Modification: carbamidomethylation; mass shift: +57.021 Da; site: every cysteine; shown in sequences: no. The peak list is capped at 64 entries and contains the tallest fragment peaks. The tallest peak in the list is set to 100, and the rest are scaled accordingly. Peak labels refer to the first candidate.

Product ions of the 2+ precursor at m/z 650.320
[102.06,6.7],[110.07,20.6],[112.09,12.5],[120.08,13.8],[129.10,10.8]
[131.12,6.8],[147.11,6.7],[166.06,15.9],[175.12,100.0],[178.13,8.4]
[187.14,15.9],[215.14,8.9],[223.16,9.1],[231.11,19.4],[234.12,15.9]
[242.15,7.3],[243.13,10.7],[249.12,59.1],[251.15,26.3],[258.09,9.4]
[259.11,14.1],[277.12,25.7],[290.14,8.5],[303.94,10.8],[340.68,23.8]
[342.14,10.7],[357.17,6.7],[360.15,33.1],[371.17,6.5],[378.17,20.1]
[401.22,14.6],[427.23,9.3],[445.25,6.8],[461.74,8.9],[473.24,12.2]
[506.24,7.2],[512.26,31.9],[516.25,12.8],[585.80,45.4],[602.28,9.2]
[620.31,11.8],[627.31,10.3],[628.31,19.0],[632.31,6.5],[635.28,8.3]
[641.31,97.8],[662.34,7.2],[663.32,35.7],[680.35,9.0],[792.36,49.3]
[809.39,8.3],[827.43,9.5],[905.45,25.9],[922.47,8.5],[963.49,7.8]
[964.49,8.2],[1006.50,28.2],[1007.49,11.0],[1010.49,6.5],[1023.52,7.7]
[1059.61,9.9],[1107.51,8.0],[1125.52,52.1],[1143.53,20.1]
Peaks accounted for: 175.12 -> y1, 290.14 -> y2, 680.35 -> y5, 340.68 -> y5²⁺, 809.39 -> y6, 922.47 -> y7, 461.74 -> y7²⁺, 1023.52 -> y8, 512.26 -> y8²⁺, 585.80 -> y9²⁺, 277.12 -> b2, 378.17 -> b3, 1010.49 -> b8, 1125.52 -> b9, 516.25 -> y4-NH3, 662.34 -> y5-H2O, 663.32 -> y5-NH3, 792.36 -> y6-NH3, 905.45 -> y7-NH3, 1006.50 -> y8-NH3, 259.11 -> b2-H2O, 360.15 -> b3-H2O, 473.24 -> b4-H2O, 602.28 -> b5-H2O, 1107.51 -> b9-H2O, 102.06 -> a1, 249.12 -> a2, 641.31 -> precursor-H2O²⁺, 187.14 -> internal-TL-CO, 215.14 -> internal-TL, 243.13 -> internal-LE, 506.24 -> internal-FSRD, 112.09 -> imm R-NH3, 120.08 -> imm F
Hits:
- EFTLEFSRDR [high, 99%]
Modifications: none | Elemental formula: C57H86N16O19 | Monoisotopic mass: 1298.6255 Da | Explained intensity: 71% | Bonds covered: 7 of 9 | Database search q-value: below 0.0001 | Residues the ladder does not order: F6-R8

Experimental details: Organism of origin: Mus musculus. enzyme=trypsin. Instrument = Q Exactive HF; fragmentation = HCD.